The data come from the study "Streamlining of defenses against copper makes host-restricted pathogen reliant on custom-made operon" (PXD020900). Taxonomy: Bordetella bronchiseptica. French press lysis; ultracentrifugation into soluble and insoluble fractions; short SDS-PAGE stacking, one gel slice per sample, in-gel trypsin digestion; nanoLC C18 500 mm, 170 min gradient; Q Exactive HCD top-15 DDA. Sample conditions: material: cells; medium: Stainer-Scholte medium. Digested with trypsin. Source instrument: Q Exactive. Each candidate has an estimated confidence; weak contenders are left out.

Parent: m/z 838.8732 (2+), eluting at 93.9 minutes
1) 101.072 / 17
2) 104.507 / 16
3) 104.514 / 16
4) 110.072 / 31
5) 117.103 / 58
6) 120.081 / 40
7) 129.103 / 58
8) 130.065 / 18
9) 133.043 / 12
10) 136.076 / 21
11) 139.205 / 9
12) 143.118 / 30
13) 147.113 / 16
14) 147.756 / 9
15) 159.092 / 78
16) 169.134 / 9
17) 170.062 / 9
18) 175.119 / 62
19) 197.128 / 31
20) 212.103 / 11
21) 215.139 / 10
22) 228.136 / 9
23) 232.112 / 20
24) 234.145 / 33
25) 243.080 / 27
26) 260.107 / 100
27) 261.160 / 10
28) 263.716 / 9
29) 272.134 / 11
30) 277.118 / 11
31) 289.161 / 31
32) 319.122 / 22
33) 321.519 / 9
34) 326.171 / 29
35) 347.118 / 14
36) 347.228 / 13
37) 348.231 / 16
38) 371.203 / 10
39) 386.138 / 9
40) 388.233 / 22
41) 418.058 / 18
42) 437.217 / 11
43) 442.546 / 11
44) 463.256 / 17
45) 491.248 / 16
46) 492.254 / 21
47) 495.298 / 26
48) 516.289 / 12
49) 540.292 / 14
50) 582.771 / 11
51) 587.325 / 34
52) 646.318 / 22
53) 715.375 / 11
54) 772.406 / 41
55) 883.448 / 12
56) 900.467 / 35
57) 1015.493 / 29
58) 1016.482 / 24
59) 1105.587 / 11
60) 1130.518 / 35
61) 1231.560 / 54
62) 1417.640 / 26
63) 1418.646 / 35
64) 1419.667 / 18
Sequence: VC(+57.02)WTDDQGQAQVNR (prob. 99%)
Elemental formula: C68H105N23O25S
Calculated monoisotopic mass: 1675.7373 Da
Mass error: -3.2 ppm
Share of listed intensity explained: 48%
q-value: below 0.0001
Species: Bordetella bronchiseptica
Residues whose order the peaks leave open: V1-C2
Fragment annotation: 260.107 is b2, 159.092 is imm(W), 175.119 is y1, 1231.560 is y11, 772.406 is y7, 1418.646 is y12 13C, 900.467 is y8, 1130.518 is y10, 587.325 is y5, 289.161 is y2, 1015.493 is y9, 1417.640 is y12, 319.122 is internal C(+57.02)W-CO, 388.233 is y3, 232.112 is a2, 101.072 is imm(Q), 347.118 is internal C(+57.02)W, 133.043 is imm(C(cam)), 883.448 is y8-NH3, 516.289 is y4, 272.134 is y2-NH3, 715.375 is y6, 371.203 is y3-NH3, 228.136 is internal QV